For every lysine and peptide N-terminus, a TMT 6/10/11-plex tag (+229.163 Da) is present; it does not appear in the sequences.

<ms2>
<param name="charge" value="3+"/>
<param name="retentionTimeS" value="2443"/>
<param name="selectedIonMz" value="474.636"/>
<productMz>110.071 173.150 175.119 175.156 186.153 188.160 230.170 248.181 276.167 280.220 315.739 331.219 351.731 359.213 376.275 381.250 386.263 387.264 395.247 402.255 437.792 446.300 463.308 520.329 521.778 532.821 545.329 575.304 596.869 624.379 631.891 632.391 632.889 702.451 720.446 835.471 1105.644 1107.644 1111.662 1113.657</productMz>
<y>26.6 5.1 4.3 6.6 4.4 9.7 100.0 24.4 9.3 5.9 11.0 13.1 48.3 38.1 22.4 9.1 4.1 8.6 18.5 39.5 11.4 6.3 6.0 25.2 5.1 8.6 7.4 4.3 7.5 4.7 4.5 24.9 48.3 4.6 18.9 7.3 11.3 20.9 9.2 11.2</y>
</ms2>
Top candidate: KDSLGSK
Reliability: 75%
Not ruled out: KDSIGSK - 25%
Leucine and isoleucine cannot be told apart here.
Peak annotations, taking the likeliest candidate:
230.170: intact tag
351.731: b2++
376.275: y1
395.247: b3++
463.308: y2
520.329: y3
702.451: b2
720.446: y5
835.471: y6

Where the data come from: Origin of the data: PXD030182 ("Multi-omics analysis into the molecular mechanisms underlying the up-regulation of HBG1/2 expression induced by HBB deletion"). The sample was sourced from Homo sapiens. Experimental condition: strain: HUDEP2; material: cells; mixed conditions: wild type and HBB knockout. Digestion: trypsin. Measured on LTQ Orbitrap (HCD).